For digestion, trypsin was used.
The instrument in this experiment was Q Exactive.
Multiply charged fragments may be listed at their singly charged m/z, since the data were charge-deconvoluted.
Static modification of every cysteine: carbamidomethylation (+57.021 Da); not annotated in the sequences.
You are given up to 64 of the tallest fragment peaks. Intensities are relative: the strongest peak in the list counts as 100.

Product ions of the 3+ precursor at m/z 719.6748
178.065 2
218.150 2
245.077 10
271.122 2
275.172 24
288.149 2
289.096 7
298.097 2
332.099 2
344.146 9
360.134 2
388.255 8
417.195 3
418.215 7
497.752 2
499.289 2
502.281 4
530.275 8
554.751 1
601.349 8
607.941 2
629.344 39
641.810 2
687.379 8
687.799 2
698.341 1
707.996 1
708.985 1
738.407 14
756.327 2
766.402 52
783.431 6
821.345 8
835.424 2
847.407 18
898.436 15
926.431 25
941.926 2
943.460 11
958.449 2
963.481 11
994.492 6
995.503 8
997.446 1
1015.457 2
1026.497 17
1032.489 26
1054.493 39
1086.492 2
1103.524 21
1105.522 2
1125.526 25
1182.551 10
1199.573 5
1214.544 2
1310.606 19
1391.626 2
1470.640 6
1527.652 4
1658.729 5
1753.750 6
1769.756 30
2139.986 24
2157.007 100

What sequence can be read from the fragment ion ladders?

A neutral mass of 2156.003 Da follows from the precursor at m/z 719.6748 with charge 3+.

Beginning at water plus a proton (19.018), read the y ions from the C-terminus:
y2 218.150: +199.132 = a gap (could be A + K, in either order)
y3 275.172: +57.022 = G
y4 388.255: +113.083 = L/I
y ion 687.379: +299.124 = an unresolved gap
y ion 847.407: +160.028 = C(+57.02)
y ion 1032.489: +185.082 = a gap (could be A + N, or G + Q, in either order)
y ion 1103.524: +71.035 = A
y ion 1391.626: +288.102 = a gap (could be C(+57.02) + Q, in either order)
From the last y ion to the intact peptide (MH+): 765.38 = an unresolved gap

Reading from the N-terminal end, the b series starts at a proton (1.007):
b2 288.149: +287.142 = a gap (could be M + R, or T + W, in either order)
b3 417.195: +129.046 = E
b4 530.275: +113.080 = L/I
b5 629.344: +99.069 = V
b6 766.402: +137.058 = H
b7 926.431: +160.029 = C(+57.02)
b8 1054.493: +128.062 = Q
b9 1125.526: +71.033 = A
b10 1182.551: +57.025 = G
b11 1310.606: +128.055 = Q
b12 1470.640: +160.034 = C(+57.02)
b13 1527.652: +57.012 = G
b15 1769.756: +242.104 = a gap (could be N + Q, in either order)

So far the sequence reads <287.142>ELVHCQAGQCG<242.104>LG<199.132>, with masses in place of the unread parts. Each L may be isoleucine.

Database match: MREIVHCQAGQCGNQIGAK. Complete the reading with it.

The gap of 287.142 is MR, calculated 287.142.
The gap of 242.104 is NQ, calculated 242.102.
The gap of 199.132 is AK, calculated 199.132.
Whole peptide: calculated 2156.004 Da, measured 2156.003.

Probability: 0.99
Fragment assignments: 218.15 -> y2; 271.12 -> b2-17; 275.17 -> y3; 288.15 -> b2; 289.10 -> int(CQ); 298.10 -> int(HC); 332.10 -> int(CGN); 360.13 -> int(CQA); 388.26 -> y4; 417.20 -> b3; 499.29 -> y5-17; 502.28 -> a4; 530.28 -> b4; 554.75 -> b9-17^2+; 601.35 -> a5; 629.34 -> b5; 687.38 -> y7; 687.80 -> y13-17^2+; 738.41 -> a6; 756.33 -> y14-17^2+; 766.40 -> b6; 847.41 -> y8; 898.44 -> a7; 926.43 -> b7; 941.93 -> b16^2+; 958.45 -> y9-17; 997.45 -> b18-17^2+; 1015.46 -> y10-17; 1026.50 -> a8; 1032.49 -> y10; 1054.49 -> b8; 1086.49 -> y11-17; 1103.52 -> y11; 1125.53 -> b9; 1182.55 -> b10; 1310.61 -> b11; 1391.63 -> y13; 1470.64 -> b12; 1527.65 -> b13; 1769.76 -> b15; 2157.01 -> p